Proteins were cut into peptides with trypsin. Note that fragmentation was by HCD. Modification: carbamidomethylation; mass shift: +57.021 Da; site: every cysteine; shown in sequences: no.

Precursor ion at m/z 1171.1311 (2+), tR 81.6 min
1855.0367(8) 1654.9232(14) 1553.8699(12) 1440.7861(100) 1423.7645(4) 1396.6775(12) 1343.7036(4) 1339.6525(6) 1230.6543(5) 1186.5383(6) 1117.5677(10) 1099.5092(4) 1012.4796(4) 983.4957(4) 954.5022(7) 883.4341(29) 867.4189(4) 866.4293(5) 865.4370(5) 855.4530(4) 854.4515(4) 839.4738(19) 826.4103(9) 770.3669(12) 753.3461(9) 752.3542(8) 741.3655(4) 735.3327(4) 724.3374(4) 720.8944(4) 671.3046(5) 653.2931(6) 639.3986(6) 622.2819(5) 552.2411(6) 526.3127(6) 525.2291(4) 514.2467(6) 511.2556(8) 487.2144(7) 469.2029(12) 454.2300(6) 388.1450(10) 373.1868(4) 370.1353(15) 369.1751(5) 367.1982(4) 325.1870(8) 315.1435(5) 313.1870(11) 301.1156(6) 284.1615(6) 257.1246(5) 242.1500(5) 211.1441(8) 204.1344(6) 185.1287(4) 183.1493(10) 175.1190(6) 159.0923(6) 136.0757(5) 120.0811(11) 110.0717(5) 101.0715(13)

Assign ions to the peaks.
y1 +R at 175.1190, y4 +HLT at 526.3127, y5 +L at 639.3986, y7 +AE at 839.4738, y8 +D at 954.5022, y9 +Y at 1117.5677, y10 +L at 1230.6543, y12 +PL at 1440.7861, y12++ at 720.8944, y13 +I at 1553.8699, y14 +T at 1654.9232, y16 +SL at 1855.0367, b3 +ADN at 301.1156, b4 +S at 388.1450, b5 +V at 487.2144, y12-NH3 at 1423.7645, b4-H2O at 370.1353, b5-H2O at 469.2029, b8-H2O at 770.3669, int. IP-CO at 183.1493, int. IP at 211.1441, H immonium at 110.0717, Y immonium at 136.0757

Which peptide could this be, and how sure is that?
ADNSVSLTIPLLYDAELHLTR (fairly confident, 90%)

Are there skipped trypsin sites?
No missed sites.

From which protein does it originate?
Integrin alpha-2 (Itga2, Q62469, Mus musculus), residues 919 to 939.

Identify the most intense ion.
m/z 1440.7861 is due to y12, that is, the last 12 residues (PLLYDAELHLTR), charge 1+.